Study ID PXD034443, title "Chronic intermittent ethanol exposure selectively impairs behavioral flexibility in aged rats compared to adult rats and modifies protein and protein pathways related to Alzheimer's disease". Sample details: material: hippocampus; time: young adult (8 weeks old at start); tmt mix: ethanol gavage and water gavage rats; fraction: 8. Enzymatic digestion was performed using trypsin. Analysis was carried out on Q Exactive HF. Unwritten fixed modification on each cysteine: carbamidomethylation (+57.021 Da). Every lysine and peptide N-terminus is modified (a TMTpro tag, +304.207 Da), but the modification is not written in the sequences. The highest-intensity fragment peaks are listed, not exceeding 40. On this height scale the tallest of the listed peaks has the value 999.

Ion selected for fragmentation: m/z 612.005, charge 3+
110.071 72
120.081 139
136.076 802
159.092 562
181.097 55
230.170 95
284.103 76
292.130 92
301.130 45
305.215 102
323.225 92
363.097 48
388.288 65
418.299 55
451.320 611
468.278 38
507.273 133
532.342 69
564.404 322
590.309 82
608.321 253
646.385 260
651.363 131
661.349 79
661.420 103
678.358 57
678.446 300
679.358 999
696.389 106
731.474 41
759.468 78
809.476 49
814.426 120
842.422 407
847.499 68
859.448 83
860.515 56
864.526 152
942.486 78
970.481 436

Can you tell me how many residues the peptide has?
Residues: 10.

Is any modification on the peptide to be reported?
Negative.

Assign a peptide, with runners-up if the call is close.
SDTAYQWNLK
Chance of being right: 99%
Other contenders: none in contention

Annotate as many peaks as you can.
451.32: y(1) | 564.40: y(2) | 678.45: y(3) | 864.53: y(4) | 507.27: b(2) | 608.32: b(3) | 679.36: b(4) | 842.42: b(5) | 970.48: b(6) | 661.42: y(3)-NH3 | 847.50: y(4)-NH3 | 590.31: b(3)-H2O | 661.35: b(4)-H2O | 651.36: a(4) | 814.43: a(5) | 942.49: a(6) | 292.13: internal YQ | 301.13: internal WN | 136.08: immonium Y | 159.09: immonium W | 305.22: intact tag

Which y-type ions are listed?
y1, y2, y3 and y4.